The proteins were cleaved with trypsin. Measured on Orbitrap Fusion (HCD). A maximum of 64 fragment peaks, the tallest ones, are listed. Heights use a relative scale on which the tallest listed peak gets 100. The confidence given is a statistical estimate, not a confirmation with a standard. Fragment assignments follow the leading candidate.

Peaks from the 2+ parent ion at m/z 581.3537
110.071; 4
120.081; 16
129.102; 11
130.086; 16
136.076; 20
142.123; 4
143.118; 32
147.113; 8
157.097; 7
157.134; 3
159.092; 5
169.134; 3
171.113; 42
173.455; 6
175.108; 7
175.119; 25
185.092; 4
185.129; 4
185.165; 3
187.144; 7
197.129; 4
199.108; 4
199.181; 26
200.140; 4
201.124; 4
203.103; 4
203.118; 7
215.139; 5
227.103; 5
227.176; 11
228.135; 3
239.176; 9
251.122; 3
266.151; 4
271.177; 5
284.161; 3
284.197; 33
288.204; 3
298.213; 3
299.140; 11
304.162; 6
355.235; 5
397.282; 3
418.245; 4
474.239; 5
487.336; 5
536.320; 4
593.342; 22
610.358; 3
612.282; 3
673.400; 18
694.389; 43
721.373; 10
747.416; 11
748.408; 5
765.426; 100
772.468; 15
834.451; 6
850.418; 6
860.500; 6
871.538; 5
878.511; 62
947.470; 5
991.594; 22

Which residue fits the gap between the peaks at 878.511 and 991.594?
Gap: 113.083 | Match: leucine or isoleucine (L/I) | Residue mass: 113.084

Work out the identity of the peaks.
175.119 y1
288.204 y2
536.320 y4
593.342 y5
694.389 y6
765.426 y7
878.511 y8
991.594 y9
171.113 b2
284.197 b3
397.282 b4
271.177 y2-NH3
418.245 y3-NH3
747.416 y7-H2O
860.500 y8-H2O
143.118 a2
157.134 internal IA-CO
185.129 internal IA
199.181 internal II-CO
227.176 internal II
298.213 internal IIA
120.081 Imm-F

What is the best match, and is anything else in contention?
AVIIATGTFLR (0.99)

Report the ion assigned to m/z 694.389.
It is y6 at m/z 694.389: the last 6 residues (TGTFLR), charge 1+.

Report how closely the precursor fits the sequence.
Theoretical m/z = 581.3531, thus error = +0.9 ppm.

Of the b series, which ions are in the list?
b2, b3 and b4.

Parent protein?
tRNA uridine 5-carboxymethylaminomethyl modification enzyme MnmG 2 (mnmG2, Q8RI88), residues 151 to 161.